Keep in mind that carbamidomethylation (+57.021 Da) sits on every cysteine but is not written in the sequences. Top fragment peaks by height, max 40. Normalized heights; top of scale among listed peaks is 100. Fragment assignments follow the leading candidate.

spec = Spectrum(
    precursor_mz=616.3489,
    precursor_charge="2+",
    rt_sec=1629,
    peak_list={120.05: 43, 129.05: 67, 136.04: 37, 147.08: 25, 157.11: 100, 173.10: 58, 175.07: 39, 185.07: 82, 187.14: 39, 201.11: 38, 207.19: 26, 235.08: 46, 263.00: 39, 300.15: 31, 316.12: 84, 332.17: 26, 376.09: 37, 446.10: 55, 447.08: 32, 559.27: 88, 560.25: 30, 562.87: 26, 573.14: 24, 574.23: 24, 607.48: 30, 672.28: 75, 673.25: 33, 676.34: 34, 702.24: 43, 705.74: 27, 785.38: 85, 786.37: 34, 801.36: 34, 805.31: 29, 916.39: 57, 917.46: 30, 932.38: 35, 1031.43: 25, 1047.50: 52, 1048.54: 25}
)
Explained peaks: 147.08 = y1, 332.17 = y3, 446.10 = y4, 559.27 = y5, 672.28 = y6, 785.38 = y7, 916.39 = y8, 1047.50 = y9, 185.07 = b2, 316.12 = b3, 560.25 = b5, 129.05 = y1-H2O, 157.11 = a2, 607.48 = parent-H2O++, 917.46 = y8 isotope, 1048.54 = y9 isotope
Candidates:
* AIMMLIINNAK - 99%
Modified residues: none | Bond coverage: 8 of 10 | Order taken from the database: A1-I2, N9-A10

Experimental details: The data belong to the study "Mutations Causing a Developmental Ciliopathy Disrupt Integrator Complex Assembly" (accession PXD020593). Species in the dataset: Drosophila melanogaster and Homo sapiens. Enzymatic digestion was performed using trypsin. Tandem mass spectra were obtained on Orbitrap Fusion. Fragments were measured at unit resolution, so match them within 0.5 m/z.